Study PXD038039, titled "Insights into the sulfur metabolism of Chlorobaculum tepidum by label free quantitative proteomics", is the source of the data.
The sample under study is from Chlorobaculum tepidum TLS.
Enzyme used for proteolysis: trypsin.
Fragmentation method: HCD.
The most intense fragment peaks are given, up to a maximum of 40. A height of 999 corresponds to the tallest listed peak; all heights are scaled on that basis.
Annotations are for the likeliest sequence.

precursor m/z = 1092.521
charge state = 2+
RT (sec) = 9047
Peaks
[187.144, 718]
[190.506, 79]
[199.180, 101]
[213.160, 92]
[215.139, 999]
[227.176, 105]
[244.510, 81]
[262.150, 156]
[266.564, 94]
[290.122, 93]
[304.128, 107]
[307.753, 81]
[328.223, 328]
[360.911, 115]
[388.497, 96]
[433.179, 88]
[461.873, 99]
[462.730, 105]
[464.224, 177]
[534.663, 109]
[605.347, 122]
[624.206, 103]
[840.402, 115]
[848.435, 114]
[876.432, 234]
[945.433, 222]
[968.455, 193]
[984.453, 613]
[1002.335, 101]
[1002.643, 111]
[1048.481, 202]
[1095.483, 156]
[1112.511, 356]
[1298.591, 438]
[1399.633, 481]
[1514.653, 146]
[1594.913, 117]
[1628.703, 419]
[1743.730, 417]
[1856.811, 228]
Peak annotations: y2 (262.150), y3 (464.224), y7 (840.402), y9 (984.453), y10 (1112.511), y11 (1298.591), y12 (1399.633), y13 (1514.653), y15 (1628.703), y16 (1743.730), y17 (1856.811), b2 (215.139), b3 (328.223), y10-NH3 (1095.483), a2 (187.144), internal LL-CO (199.180), internal LL (227.176)
Putative IDs:
1. TLLLDGGDTWQGSGTAFW[Oxidation]SR	0.90
Modifications: oxidation on W18; Theoretical neutral mass: 2183.0283 Da; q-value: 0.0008; Protein: Sulfur oxidation protein SoxB (soxB, Q8KDM5); Observed mass: 2183.027 Da; Order not shown by the fragments: T1-L2, G12-S13, G14-F17, S19-R20